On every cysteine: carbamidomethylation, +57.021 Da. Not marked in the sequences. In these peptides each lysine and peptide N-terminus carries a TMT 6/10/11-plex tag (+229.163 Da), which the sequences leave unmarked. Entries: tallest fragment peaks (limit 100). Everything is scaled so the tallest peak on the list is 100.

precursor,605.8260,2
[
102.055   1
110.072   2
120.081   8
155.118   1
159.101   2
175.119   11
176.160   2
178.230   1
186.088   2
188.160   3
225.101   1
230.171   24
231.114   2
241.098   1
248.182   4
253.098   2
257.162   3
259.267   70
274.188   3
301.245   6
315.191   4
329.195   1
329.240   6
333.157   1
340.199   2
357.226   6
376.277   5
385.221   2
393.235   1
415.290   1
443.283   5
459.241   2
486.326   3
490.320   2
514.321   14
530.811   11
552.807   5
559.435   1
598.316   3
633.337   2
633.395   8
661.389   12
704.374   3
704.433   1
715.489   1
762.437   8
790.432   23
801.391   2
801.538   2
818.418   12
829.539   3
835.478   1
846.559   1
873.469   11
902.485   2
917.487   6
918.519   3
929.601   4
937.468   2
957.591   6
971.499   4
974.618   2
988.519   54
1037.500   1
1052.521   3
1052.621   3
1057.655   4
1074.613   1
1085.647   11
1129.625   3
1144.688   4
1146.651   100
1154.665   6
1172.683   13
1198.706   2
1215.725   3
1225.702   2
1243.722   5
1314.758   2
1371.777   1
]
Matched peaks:
175.119: y1
274.188: y2
329.240: b1
443.283: b2
514.321: b3
661.389: b4
790.432: b5
937.468: b6
257.162: y2-NH3
357.226: y3-CH4SO
633.337: y5-CH4SO
704.374: y6-CH4SO
818.418: y7-CH4SO
873.469: b6-CH4SO
301.245: a1
415.290: a2
486.326: a3
633.395: a4
762.437: a5
102.055: imm(E)
120.081: imm(F)
230.171: tag ion
Sequence: VNAFEM[Oxidation]VR (prob. 0.99)
Modified residues: oxidation on M6
Chemical formula: C50[13C]4H88N13[15N]O15S
Precursor mass error: -0.4 ppm
Share of listed intensity explained: 31%
Bond coverage: 7 of 7
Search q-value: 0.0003
Protein match: Bacilliredoxin reductase Bdr (bdr, P50736)
Location: 91-98
Taxon: Bacillus subtilis
Neutral mass: 1209.637 Da
Residues the ladder does not order: none

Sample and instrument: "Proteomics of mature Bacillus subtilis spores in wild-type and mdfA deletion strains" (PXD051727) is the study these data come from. The sample under study is from Bacillus subtilis PY79. Sample details: strain: PY79; material: mature spores; extract: high pH reversed-phase peptide fraction; fraction: 4. The protease used was trypsin. Instrument: Orbitrap Fusion.